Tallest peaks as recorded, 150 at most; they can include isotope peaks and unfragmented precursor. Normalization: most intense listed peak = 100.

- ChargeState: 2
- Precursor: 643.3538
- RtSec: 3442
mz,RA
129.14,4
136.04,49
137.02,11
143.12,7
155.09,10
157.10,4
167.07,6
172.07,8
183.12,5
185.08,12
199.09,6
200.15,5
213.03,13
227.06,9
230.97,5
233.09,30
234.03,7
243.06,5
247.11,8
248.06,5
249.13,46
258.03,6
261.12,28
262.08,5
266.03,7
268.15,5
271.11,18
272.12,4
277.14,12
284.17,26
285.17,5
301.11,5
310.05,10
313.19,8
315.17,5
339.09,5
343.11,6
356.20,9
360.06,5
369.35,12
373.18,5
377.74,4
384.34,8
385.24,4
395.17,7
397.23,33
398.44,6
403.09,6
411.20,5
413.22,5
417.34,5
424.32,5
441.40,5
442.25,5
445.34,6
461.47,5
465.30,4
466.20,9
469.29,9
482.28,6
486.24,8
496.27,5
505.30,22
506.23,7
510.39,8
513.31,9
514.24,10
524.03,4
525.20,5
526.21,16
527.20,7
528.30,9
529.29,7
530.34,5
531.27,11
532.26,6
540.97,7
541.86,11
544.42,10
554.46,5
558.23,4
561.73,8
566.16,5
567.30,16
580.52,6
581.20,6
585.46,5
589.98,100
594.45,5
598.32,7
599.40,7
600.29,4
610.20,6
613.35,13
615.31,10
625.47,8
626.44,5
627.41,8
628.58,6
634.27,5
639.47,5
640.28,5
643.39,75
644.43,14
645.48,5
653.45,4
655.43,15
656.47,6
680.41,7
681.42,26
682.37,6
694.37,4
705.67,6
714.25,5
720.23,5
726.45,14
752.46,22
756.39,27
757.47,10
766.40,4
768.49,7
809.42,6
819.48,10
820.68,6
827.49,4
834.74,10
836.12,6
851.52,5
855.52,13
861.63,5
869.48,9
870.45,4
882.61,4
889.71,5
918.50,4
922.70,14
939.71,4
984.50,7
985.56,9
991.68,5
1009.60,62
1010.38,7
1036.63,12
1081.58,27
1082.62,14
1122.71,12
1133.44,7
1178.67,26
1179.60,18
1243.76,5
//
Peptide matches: {"YLSGIAHFLEK[+8.0142]": "99%"}
Formula: C55[13C]6H92N12[15N]2O16
Backbone bonds with an ion: 9 of 10
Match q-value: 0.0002
From protein: Mitochondrial-processing peptidase subunit alpha (PMPCA, Q10713)
Location: 104-114
Species: Homo sapiens
Order not shown by the fragments: G4-I5
Annotated peaks:
mz,ion
155.09,y(1)
249.13,a(2)
277.14,b(2)
284.17,y(2)
397.23,y(3)
505.30,y(9)++
544.42,y(4)
681.42,y(5)
682.37,y(5) isotope
752.46,y(6)
922.70,y(8)
1009.60,y(9)
1122.71,y(10)

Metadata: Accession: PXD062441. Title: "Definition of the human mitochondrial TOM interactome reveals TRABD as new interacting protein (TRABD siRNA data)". Sample origin: Homo sapiens. Experimental condition: strain: HEK293 Flp-In T-REx; material: whole cell lysate; medium: SILAC DMEM high glucose with 10% dialyzed FBS; time: 72 h after siRNA transfection; silac mix: TRABD siRNA versus non-targeting siRNA. For digestion, trypsin was used. Note that the data were acquired on Orbitrap Ascend with HCD fragmentation. Fragment masses are of low resolution, good to about 0.5 m/z.